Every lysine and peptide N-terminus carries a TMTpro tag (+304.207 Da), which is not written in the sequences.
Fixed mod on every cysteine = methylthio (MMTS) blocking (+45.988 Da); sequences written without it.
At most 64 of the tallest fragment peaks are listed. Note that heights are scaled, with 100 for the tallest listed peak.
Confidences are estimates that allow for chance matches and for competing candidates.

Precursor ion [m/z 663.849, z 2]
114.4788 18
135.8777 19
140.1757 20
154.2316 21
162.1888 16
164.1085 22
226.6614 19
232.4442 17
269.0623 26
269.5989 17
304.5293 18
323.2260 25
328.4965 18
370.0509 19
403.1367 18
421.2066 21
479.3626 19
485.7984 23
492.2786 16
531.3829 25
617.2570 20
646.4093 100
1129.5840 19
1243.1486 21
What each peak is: 269.06 y2 +TC; 531.38 b2 +IL; 646.41 b3 +D
Rank 1: ILDILGETC - 30%

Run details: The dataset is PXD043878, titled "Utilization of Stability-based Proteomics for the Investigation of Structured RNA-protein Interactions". The origin of the sample is Homo sapiens. Experimental condition: strain: LNCaP; material: nuclear lysate. The digestion used trypsin. The fragmentation method was HCD, and the measurements were made on Orbitrap Exploris 480.